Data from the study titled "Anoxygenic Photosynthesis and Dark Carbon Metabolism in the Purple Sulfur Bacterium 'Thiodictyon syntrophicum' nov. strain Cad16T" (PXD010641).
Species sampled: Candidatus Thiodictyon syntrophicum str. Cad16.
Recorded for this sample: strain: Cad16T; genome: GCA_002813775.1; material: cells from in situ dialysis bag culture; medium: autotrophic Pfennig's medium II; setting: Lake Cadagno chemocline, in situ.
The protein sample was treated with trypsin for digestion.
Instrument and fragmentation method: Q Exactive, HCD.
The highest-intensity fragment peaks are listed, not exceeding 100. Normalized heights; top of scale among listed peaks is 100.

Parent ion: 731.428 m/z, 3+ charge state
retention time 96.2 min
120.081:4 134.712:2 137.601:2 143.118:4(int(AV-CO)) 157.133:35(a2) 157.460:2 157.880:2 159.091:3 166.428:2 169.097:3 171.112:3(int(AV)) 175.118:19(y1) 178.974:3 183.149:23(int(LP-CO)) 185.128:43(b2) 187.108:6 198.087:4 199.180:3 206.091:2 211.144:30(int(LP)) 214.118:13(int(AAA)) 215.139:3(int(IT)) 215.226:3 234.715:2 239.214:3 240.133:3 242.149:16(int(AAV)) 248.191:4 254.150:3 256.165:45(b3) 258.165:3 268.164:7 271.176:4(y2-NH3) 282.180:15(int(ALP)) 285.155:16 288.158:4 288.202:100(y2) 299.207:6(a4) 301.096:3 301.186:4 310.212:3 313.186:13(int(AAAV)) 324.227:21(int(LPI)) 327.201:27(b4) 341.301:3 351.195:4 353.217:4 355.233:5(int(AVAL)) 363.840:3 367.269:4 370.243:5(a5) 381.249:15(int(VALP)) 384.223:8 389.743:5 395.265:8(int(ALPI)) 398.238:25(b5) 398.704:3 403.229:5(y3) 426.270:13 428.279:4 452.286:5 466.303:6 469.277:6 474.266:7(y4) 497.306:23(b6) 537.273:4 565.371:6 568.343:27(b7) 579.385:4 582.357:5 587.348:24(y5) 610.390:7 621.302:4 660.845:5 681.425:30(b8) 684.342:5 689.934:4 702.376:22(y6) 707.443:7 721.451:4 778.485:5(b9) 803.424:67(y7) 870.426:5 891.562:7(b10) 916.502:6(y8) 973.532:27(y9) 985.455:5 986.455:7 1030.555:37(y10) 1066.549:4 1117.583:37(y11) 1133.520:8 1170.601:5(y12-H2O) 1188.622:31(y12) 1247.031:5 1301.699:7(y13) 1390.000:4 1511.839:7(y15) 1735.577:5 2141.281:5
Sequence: ALAAAVALPIIASGGITDLADIR (confidence 99%)
PTMs: none
Chemical formula: C98H170N26O30
Calculated monoisotopic mass: 2191.2576 Da
Share of listed intensity explained: 76%
Bond coverage: 21 of 22
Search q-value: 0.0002
Protein's organism: Candidatus Thiodictyon
Residues the ladder does not order: A1-L2